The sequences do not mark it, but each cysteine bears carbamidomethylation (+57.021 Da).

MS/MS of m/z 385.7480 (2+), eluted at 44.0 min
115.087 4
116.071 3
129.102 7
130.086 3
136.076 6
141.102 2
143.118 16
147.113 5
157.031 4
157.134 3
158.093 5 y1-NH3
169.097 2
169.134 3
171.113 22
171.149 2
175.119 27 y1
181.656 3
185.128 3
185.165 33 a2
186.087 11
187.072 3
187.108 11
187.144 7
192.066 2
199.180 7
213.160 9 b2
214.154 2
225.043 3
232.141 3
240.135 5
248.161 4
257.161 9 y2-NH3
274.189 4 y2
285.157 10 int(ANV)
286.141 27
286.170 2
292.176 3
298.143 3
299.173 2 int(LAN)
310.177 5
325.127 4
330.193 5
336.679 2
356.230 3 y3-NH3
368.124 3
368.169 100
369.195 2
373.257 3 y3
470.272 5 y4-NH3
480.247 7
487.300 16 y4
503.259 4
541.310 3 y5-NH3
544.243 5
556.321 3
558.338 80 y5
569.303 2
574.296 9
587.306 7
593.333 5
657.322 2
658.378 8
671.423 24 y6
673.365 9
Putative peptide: VLANVVR, probability 99%
PTMs: none
Molecular formula: C34H63N11O9
Theoretical neutral mass: 769.4810 Da
Mass error: +0.6 ppm
Share of listed intensity explained: 39%
Bonds covered: 6 of 6
Protein match: Probable fatty acid methyltransferase Rv3720 (Rv3720, O69687)
Neutral mass: 769.481 Da

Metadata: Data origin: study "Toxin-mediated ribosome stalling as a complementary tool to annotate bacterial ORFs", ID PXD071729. Organism: Mycobacterium tuberculosis H37Rv. Digestion enzyme: trypsin. Tandem mass spectra were obtained on Orbitrap Eclipse.